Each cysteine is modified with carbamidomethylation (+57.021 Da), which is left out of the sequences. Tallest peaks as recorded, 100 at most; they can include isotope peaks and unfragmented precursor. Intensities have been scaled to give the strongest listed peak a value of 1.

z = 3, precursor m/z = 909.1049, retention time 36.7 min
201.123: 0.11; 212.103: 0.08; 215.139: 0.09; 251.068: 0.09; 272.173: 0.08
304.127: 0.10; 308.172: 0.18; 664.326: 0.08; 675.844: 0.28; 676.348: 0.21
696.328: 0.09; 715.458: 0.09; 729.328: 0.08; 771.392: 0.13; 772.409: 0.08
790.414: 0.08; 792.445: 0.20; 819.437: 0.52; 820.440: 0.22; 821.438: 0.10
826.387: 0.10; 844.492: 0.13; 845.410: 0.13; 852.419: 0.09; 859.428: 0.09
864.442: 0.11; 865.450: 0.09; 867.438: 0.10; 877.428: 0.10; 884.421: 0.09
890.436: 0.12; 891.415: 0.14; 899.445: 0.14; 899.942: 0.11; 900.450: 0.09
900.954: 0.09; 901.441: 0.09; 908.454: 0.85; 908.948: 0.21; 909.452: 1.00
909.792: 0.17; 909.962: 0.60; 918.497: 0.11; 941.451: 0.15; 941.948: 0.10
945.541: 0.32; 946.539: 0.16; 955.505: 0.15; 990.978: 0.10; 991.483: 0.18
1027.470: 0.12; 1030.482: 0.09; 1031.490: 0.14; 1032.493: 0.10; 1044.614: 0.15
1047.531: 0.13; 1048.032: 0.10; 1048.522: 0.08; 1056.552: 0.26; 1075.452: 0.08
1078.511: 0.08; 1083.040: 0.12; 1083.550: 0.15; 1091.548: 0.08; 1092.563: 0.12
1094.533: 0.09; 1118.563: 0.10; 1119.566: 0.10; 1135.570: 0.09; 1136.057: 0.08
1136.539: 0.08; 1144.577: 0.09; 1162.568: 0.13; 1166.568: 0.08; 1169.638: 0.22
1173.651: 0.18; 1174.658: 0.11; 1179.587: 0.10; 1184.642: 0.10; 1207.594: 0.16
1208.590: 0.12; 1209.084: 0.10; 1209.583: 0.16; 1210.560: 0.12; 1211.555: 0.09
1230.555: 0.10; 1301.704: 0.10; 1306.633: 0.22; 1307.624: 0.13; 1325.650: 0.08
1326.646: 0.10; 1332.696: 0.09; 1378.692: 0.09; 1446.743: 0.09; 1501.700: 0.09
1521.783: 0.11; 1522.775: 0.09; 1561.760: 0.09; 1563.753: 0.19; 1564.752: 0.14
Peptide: IGHFNDEFDKGYQ[Deamidated]EVTELNVTIR - 45%; or IGHFN[Deamidated]DEFDKGYQEVTELNVTIR - 25%; or IGHFNDEFDKGYQEVTELNVTIR selected as M+1 - 5%; or something else - 25%
Neutral mass: 2724.293 Da
Fragment assignments, assuming the first: 945.541 (y8), 1306.633 (y22 2+), 308.172 (b3), 1173.651 (y10), 946.539 (y8 iso1), 1209.583 (y20 2+), 1044.614 (y9), 844.492 (y7), 1210.560 (b21-H2O 2+), 1174.658 (y10 iso1), 715.458 (y6), 1136.057 (y19 2+), 1075.452 (b9)

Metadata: Species sampled: Pocillopora acuta. Experimental condition: material: whole larvae (pool of 10); time: planula larva. The enzyme used for digestion was trypsin. For these measurements the instrument was Q Exactive HF and fragmentation was done by HCD.